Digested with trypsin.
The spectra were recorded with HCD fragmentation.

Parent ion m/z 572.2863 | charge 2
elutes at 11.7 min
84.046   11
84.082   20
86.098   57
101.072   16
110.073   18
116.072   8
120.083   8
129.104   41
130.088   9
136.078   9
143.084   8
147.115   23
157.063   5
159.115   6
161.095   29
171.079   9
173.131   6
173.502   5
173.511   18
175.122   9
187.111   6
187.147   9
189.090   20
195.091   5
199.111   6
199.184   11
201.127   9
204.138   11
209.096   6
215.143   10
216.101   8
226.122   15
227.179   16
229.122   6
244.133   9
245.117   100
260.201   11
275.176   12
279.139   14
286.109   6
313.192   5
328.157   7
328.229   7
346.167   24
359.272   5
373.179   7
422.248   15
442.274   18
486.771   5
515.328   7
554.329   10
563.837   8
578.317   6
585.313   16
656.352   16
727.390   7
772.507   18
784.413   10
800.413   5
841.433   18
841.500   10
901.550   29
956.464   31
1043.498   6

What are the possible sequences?
TSNGGAAYFAGK
Confidence in the match: strong
Other candidates: nothing close

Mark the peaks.
84.082: imm K-NH3 | 120.083: imm F | 129.104: y1-H2O | 130.088: y1-NH3 | 136.078: imm Y | 147.115: y1 | 161.095: a2 | 171.079: b2-H2O | 187.111: y2-NH3 | 189.090: b2 | 204.138: y2 | 275.176: y3 | 286.109: b3-NH3 | 422.248: y4 | 585.313: y5 | 656.352: y6 | 727.390: y7 | 784.413: y8 | 841.433: y9